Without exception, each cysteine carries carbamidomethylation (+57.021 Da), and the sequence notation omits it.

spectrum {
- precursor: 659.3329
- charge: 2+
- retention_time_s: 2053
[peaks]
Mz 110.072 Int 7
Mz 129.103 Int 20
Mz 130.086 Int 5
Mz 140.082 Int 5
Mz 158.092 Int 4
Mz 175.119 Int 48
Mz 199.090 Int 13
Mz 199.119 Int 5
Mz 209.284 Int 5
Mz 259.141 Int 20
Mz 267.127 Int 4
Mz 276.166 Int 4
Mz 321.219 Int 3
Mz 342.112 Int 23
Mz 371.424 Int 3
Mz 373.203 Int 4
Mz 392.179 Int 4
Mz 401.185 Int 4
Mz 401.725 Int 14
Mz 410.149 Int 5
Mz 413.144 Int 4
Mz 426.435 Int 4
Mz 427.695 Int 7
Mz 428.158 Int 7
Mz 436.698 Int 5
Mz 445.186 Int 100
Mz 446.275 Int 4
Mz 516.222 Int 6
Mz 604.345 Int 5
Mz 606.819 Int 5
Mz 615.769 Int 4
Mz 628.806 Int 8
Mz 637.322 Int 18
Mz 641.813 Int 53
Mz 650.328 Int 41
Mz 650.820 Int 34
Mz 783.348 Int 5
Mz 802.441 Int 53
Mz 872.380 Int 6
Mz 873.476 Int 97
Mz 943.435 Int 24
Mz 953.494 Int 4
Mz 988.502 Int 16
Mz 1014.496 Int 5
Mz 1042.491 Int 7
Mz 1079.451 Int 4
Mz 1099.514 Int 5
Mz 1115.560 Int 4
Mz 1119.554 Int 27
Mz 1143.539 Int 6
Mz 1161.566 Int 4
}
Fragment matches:
- 175.119: y1 +R
- 276.166: y2 +T
- 446.275: y4 +AV
- 604.345: y6 +SA
- 802.441: y8 +PT
- 401.725: y8++
- 873.476: y9 +A
- 988.502: y10 +D
- 1119.554: y11 +M
- 199.119: b1 +[+42.0106]-R
- 445.186: b3 +MD
- 516.222: b4 +A
- 401.185: b7++ +PTS
- 872.380: b8 +A
- 436.698: b8++
- 943.435: b9 +A
- 1042.491: b10 +V
- 1143.539: b11 +T
- 158.092: y1-NH3
- 259.141: y2-NH3
- 428.158: b3-NH3
- 783.348: b7-H2O
- 392.179: b7-H2O++
- 427.695: b8-H2O++
- 1014.496: a10
- 650.328: precursor-H2O++
- 650.820: precursor-NH3++
Sequences that fit: {"[+42.0106]-RMDAPTSAAVTR": 0.90}
Mods: acetylation on the N-terminus | Formula: C53H92N18O19S | Monoisotopic mass: 1316.6507 Da | Mass error: +0.4 ppm | Explained intensity: 72% | Bonds covered: 10 of 11 | Observed mass: 1316.651 Da

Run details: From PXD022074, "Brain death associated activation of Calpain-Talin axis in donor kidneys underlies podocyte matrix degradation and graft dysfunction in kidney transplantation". Source species: Homo sapiens. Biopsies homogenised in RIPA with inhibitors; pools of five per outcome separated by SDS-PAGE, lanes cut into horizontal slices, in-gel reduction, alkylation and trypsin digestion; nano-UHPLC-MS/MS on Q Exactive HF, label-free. Recorded for this sample: run type: fraction series; material: kidney cortex biopsy, pooled; fraction: gel slice 16. The proteins had been digested by trypsin. The instrument was Q Exactive HF.